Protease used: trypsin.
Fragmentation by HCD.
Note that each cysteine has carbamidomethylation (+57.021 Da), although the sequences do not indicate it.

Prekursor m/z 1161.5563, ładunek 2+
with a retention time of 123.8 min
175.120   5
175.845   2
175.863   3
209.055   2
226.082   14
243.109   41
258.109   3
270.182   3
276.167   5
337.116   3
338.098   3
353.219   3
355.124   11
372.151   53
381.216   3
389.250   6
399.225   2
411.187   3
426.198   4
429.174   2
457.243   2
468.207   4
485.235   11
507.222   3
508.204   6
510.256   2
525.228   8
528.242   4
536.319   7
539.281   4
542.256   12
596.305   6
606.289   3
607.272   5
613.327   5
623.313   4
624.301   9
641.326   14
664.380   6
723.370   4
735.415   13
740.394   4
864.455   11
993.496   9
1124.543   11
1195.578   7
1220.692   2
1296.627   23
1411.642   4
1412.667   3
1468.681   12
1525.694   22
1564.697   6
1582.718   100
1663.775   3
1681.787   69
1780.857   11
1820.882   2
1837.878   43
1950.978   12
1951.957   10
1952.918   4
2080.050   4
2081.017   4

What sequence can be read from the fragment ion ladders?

Charge 2+ and m/z 1161.5563 put the neutral mass of the precursor at 2321.098 Da.

y ladder (C-terminus first), start = water + proton (19.018):
y1 175.120: +156.102 = R
y2 276.167: +101.047 = T
y3 389.250: +113.083 = L/I
y4 536.319: +147.069 = F
y5 664.380: +128.061 = Q
y6 735.415: +71.035 = A
y7 864.455: +129.040 = E
y8 993.496: +129.041 = E
y9 1124.543: +131.047 = M
y10 1195.578: +71.035 = A
y11 1296.627: +101.049 = T
y12 1411.642: +115.015 = D
y13 1468.681: +57.039 = G
y14 1525.694: +57.013 = G
y15 1582.718: +57.024 = G
y16 1681.787: +99.069 = V
y17 1780.857: +99.070 = V
y18 1837.878: +57.021 = G
Subtracting the last y ion from MH+: 484.23 = residues left unassigned

b series, N-terminal residue first, counted from a proton (1.007):
b2 243.109: +242.102 = a gap that may be N + Q (this step gives no order)
b3 372.151: +129.042 = E
b4 485.235: +113.084 = L/I
b5 542.256: +57.021 = G
b6 641.326: +99.070 = V
b7 740.394: +99.068 = V

That gives <242.102>ELGVVGGGDTAMEEAQFLTR; these steps do not settle the rest. L is written for L/I.

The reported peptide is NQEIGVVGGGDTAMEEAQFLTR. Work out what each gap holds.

NQ weighs 242.102, for the gap of 242.102.
Peptide mass: 2321.096 Da (calculated).

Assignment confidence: 0.99
Assigned peaks: y1 +R 175.120, y2 +T 276.167, y3 +L 389.250, y4 +F 536.319, y5 +Q 664.380, y6 +A 735.415, y7 +E 864.455, y8 +E 993.496, y9 +M 1124.543, y10 +A 1195.578, y11 +T 1296.627, y12 +D 1411.642, y13 +G 1468.681, y14 +G 1525.694, y15 +G 1582.718, y16 +V 1681.787, y17 +V 1780.857, y18 +G 1837.878, b2 +NQ 243.109, b3 +E 372.151, b4 +I 485.235, b5 +G 542.256, b6 +V 641.326, b7 +V 740.394, y15-H2O 1564.697, y16-H2O 1663.775, b2-NH3 226.082, b3-NH3 355.124, b4-NH3 468.207, b5-NH3 525.228, b6-H2O 623.313, b6-NH3 624.301, b7-NH3 723.370, a4 457.243, a6 613.327, int. QE 258.109, int. IGV 270.182, int. EIGV 399.225